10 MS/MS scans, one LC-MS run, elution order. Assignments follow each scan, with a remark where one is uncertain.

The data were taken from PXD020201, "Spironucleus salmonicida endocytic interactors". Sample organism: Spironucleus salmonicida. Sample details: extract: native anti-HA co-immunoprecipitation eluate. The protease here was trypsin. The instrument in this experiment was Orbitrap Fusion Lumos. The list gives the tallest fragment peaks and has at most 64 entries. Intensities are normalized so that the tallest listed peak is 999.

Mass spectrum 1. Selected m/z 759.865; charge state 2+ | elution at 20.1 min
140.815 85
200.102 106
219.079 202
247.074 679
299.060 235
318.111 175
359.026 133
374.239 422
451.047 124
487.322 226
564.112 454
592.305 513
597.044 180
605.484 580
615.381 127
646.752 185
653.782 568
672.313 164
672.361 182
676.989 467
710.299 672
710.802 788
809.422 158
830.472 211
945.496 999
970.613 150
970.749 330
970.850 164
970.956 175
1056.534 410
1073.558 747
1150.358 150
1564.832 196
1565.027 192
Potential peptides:
1. DMAQQDSQQLNIK [very high]
Identified fragments:
* 200.102 = int(AQ)
* 219.079 = a2
* 247.074 = b2
* 318.111 = b3
* 374.239 = y3
* 487.322 = y4
* 592.305 = y10-H2O^2+
* 615.381 = y5
* 830.472 = y7
* 945.496 = y8
* 1056.534 = y9-NH3
* 1073.558 = y9

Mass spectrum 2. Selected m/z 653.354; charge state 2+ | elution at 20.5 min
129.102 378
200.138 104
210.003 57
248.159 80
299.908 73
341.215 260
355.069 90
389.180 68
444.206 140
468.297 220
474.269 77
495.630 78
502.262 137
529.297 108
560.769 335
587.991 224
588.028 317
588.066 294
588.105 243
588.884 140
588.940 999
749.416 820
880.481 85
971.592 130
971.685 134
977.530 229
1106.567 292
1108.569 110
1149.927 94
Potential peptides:
1. AKEDIPGAYITK [high]
Identified fragments:
* 129.102 = y1-H2O
* 200.138 = b2
* 248.159 = y2
* 389.180 = int(PGAY)
* 444.206 = b4
* 502.262 = int(PGAYI)
* 749.416 = y7
* 977.530 = y9
* 1106.567 = y10

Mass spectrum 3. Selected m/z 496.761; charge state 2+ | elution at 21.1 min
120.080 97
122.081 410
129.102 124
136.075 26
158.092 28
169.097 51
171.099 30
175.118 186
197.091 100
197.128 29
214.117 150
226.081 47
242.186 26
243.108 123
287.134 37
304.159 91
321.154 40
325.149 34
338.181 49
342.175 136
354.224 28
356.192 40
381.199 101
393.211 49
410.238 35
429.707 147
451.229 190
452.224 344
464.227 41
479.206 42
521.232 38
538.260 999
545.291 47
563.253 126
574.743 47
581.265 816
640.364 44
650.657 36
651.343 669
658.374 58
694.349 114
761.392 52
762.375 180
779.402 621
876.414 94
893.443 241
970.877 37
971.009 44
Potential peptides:
1. VNQLSFER [very high]
Identified fragments:
* 120.080 = immonium F
* 158.092 = y1-NH3
* 175.118 = y1
* 197.091 = b2-NH3
* 214.117 = b2
* 243.108 = int(NQ)
* 287.134 = y2-NH3
* 304.159 = y2
* 325.149 = b3-NH3
* 342.175 = b3
* 356.192 = int(NQL)
* 381.199 = y6-H2O^2+
* 451.229 = y3
* 521.232 = y4-NH3
* 538.260 = y4
* 651.343 = y5
* 761.392 = y6-H2O
* 762.375 = y6-NH3
* 779.402 = y6
* 876.414 = y7-NH3
* 893.443 = y7

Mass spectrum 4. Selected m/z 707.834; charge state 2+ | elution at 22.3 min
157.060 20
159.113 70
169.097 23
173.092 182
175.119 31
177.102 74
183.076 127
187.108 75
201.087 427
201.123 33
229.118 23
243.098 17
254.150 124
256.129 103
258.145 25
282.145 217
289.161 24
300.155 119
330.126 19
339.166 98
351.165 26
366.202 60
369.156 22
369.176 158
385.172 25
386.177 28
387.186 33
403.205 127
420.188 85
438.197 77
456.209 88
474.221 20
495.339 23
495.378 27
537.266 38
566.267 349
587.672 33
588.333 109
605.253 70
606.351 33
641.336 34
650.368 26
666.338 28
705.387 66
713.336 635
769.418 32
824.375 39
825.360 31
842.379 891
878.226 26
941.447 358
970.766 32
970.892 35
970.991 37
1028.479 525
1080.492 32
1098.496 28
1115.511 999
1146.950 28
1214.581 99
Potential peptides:
1. EAVSSVEFYNNR [very high]
Identified fragments:
* 159.113 = int(VS-CO)
* 169.097 = int(VS-H2O)
* 173.092 = a2
* 175.119 = y1
* 183.076 = b2-H2O
* 187.108 = int(VS)
* 201.087 = b2
* 201.123 = int(VE-CO)
* 229.118 = int(VE)
* 258.145 = int(AVS)
* 282.145 = b3-H2O
* 289.161 = y2
* 300.155 = b3
* 369.176 = b4-H2O
* 386.177 = y3-NH3
* 387.186 = b4
* 403.205 = y3
* 456.209 = b5-H2O
* 474.221 = b5
* 566.267 = y4
* 713.336 = y5
* 824.375 = y6-H2O
* 842.379 = y6
* 941.447 = y7
* 1028.479 = y8
* 1115.511 = y9
* 1214.581 = y10

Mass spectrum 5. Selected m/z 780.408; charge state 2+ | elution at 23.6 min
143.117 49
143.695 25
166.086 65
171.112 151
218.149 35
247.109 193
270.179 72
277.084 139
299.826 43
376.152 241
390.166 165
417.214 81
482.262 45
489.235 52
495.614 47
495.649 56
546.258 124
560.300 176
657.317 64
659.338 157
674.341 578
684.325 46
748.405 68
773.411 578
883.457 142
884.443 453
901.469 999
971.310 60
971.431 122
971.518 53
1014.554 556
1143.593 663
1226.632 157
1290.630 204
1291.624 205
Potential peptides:
1. AVVM(ox)EIQVNGGDIAK [very high]
Identified fragments:
* 143.117 = a2
* 171.112 = b2
* 218.149 = y2
* 247.109 = int(VM(ox))
* 270.179 = b3
* 277.084 = int(M(ox)E)
* 376.152 = int(VM(ox)E)
* 390.166 = int(M(ox)EI)
* 417.214 = b4
* 489.235 = int(VM(ox)EI)
* 546.258 = b5
* 560.300 = y6
* 657.317 = y7-NH3
* 659.338 = b6
* 674.341 = y7
* 748.405 = precursor-CH4SO^2+
* 773.411 = y8
* 883.457 = y9-H2O
* 884.443 = y9-NH3
* 901.469 = y9
* 1014.554 = y10
* 1143.593 = y11
* 1226.632 = y12-CH4SO
* 1290.630 = y12
* 1291.624 = y12 isotope

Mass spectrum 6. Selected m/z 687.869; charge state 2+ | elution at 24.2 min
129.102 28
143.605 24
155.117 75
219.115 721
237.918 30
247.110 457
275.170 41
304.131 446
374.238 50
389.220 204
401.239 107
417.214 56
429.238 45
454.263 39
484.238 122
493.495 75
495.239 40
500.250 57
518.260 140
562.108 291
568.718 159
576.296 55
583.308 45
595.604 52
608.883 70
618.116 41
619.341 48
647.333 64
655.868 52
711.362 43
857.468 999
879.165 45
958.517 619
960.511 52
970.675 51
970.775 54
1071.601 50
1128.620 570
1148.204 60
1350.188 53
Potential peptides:
1. M(ox)VGITPLASDVQK [very high]
Identified fragments:
* 129.102 = y1-H2O
* 219.115 = a2
* 247.110 = b2
* 275.170 = y2
* 304.131 = b3
* 374.238 = y3
* 389.220 = a4
* 417.214 = b4
* 429.238 = y8^2+
* 454.263 = b5-CH4SO
* 484.238 = int(PLASD)
* 500.250 = b5-H2O
* 518.260 = b5
* 576.296 = y5
* 583.308 = int(PLASDV)
* 647.333 = y6
* 655.868 = precursor-CH4SO^2+
* 857.468 = y8
* 958.517 = y9
* 1071.601 = y10
* 1128.620 = y11

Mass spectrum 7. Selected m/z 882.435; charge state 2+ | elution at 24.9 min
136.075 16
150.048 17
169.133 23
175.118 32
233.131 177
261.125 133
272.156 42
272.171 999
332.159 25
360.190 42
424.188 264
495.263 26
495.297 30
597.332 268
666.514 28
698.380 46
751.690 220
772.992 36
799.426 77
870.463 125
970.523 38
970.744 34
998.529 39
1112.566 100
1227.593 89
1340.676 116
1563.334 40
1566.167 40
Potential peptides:
1. M(ox)IYLDNQATTPIDPR [very high]
Identified fragments:
* 136.075 = immonium Y
* 175.118 = y1
* 233.131 = a2
* 261.125 = b2
* 272.171 = y2
* 360.190 = b3-CH4SO
* 424.188 = b3
* 597.332 = y5
* 698.380 = y6
* 799.426 = y7
* 870.463 = y8
* 998.529 = y9
* 1112.566 = y10
* 1227.593 = y11
* 1340.676 = y12

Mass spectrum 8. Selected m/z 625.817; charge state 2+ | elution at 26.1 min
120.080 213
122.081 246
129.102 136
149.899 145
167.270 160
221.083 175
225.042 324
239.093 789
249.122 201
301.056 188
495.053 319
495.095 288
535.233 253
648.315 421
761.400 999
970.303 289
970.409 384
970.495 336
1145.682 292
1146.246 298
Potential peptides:
1. FENVLLADDSK [high]
Identified fragments:
* 120.080 = immonium F
* 129.102 = y1-H2O
* 249.122 = a2
* 535.233 = y5
* 648.315 = y6
* 761.400 = y7

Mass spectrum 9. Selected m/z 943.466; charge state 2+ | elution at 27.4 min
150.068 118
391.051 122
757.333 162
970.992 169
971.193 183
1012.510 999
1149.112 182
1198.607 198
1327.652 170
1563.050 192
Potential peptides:
1. STLEQESVPVDIYYSR [low]
Identified fragments:
* 757.333 = b7-H2O
* 1012.510 = y8
* 1198.607 = y10
* 1327.652 = y11

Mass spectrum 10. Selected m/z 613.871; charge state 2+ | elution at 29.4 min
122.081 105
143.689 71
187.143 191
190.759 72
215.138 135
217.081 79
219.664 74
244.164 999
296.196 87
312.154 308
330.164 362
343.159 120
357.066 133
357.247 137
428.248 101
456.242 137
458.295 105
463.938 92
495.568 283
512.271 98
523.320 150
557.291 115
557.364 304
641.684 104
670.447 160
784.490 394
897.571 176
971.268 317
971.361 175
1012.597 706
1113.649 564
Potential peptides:
1. LTDLNLVTIPK [very high]
Identified fragments:
* 187.143 = a2
* 215.138 = b2
* 217.081 = int(TD)
* 244.164 = y2
* 312.154 = b3-H2O
* 330.164 = b3
* 343.159 = int(DLN)
* 357.247 = y3
* 428.248 = int(NLVT)
* 456.242 = int(DLNL)
* 458.295 = y4
* 557.291 = b5
* 557.364 = y5
* 670.447 = y6
* 784.490 = y7
* 897.571 = y8
* 1012.597 = y9
* 1113.649 = y10